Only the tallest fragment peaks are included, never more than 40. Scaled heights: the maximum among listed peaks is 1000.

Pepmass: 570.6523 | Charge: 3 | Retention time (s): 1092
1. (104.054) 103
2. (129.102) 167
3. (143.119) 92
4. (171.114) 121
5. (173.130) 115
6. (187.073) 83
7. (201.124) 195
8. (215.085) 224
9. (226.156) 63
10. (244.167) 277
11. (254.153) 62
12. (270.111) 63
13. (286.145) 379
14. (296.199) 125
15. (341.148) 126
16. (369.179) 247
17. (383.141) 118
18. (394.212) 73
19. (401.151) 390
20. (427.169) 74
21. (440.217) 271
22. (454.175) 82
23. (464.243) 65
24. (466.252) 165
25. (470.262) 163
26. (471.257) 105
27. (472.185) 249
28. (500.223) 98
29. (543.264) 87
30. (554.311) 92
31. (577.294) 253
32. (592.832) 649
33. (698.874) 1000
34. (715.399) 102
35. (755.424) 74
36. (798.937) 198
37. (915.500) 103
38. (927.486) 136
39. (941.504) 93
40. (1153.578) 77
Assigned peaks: 129.10: y1-H2O, 173.13: a2, 201.12: b2, 226.16: y2-H2O, 244.17: y2, 296.20: b3-H2O, 466.25: y12+++, 470.26: y4, 592.83: y10++, 698.87: y12++, 715.40: int PVRQPH, 755.42: y13++, 798.94: y14++
Candidate peptides:
1) LSIPDPVRQPHPEPK (0.90)
Mods: none
Elemental formula: C77H124N22O22
Share of listed intensity explained: 46%
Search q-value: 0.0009
Source protein: Uncharacterized protein (C3Y92_10175, A0A4V0YQV0)
Residues the ladder does not order: P4-D5, P6-H11, P12-E13, P14-K15

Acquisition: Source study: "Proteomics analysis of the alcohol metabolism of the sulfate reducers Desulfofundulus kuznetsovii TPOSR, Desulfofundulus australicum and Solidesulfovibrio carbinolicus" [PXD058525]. The sample: material: cells; genotype: wild type; treatment: electron donor: ethanol; dose: 20 mM; medium: sulfate basal medium with cobalt and vitamin B12; time: mid-exponential phase. Enzyme: trypsin. Precursors were fragmented using HCD; instrument: Orbitrap Exploris 480.